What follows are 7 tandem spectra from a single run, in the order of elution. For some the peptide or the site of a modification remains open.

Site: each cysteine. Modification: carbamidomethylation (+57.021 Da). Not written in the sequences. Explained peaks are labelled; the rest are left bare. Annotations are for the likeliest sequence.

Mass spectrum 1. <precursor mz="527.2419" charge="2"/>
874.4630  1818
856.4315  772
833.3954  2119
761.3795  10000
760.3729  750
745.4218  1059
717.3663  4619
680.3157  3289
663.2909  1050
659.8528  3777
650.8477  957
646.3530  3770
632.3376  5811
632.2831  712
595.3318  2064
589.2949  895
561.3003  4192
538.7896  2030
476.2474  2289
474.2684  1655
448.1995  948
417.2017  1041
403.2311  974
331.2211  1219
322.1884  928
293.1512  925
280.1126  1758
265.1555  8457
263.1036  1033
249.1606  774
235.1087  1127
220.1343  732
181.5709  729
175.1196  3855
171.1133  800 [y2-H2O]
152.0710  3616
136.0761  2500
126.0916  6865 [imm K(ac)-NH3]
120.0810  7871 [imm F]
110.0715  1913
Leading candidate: K(+42.01)EESDSFVA - low, 60%

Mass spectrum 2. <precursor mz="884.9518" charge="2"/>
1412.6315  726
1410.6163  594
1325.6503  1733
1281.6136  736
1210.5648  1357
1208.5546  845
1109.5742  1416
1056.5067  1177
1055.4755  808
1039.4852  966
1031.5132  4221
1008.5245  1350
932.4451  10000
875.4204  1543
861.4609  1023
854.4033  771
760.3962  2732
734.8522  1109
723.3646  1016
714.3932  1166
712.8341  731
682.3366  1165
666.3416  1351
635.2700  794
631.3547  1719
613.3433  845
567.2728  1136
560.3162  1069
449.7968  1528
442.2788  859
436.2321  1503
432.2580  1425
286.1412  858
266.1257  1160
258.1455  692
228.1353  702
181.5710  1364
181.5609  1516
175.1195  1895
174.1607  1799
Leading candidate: unknown

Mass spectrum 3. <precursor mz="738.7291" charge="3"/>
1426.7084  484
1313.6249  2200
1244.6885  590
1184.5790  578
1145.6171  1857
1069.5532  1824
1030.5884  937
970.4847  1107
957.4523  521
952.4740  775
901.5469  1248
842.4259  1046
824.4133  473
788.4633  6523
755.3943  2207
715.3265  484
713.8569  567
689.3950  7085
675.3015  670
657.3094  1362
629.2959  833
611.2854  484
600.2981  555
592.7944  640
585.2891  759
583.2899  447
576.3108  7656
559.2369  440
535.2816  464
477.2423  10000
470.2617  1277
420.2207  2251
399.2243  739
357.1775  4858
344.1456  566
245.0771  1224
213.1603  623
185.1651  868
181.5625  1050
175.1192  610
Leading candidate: no peptide assigned

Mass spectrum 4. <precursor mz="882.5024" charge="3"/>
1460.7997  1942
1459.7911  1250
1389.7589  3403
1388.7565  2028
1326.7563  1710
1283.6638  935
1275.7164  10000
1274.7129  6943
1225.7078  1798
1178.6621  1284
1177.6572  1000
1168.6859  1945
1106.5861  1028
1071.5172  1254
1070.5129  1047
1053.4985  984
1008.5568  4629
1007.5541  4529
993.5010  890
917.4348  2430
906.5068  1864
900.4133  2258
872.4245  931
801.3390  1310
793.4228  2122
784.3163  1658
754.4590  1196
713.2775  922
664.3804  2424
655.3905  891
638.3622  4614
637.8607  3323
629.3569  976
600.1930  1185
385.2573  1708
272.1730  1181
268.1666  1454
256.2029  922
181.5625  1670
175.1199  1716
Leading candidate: not identified

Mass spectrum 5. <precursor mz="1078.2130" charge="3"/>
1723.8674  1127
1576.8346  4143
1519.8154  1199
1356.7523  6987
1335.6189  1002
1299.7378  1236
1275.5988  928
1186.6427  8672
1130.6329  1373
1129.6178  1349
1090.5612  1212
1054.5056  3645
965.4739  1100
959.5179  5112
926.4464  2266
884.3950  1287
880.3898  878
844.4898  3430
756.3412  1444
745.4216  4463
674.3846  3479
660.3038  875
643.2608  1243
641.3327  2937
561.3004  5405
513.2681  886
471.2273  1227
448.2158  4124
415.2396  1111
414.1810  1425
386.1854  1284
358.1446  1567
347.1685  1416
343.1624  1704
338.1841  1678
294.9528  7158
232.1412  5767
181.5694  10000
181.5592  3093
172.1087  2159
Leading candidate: unassigned

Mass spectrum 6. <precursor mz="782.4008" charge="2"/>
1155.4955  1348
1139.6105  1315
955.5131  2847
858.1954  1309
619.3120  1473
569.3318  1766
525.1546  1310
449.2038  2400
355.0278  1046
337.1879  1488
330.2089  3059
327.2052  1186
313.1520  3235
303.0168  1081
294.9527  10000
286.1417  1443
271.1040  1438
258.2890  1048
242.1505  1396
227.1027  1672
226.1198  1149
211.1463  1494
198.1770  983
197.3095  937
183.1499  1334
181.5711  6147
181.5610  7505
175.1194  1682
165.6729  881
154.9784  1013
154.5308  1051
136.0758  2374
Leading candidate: no confident match

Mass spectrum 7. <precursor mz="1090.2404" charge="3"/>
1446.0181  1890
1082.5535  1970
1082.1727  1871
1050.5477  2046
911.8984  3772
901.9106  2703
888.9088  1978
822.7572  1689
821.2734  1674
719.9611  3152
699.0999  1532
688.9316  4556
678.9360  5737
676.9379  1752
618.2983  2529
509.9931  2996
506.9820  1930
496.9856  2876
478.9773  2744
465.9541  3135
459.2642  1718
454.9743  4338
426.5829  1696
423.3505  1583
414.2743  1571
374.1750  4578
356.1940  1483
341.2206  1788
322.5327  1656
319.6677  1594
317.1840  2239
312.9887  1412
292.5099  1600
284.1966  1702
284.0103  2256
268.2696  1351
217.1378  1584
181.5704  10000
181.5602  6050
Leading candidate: unknown

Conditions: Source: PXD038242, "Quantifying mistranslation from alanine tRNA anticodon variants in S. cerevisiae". The sample comes from Saccharomyces cerevisiae. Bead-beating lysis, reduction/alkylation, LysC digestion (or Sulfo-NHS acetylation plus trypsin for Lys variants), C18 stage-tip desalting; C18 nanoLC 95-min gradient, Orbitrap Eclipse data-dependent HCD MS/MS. Sample details: material: cells; medium: medium lacking leucine and uracil. Digestion of the proteins employed trypsin. Fragmentation was carried out by HCD, with Orbitrap Eclipse as the instrument.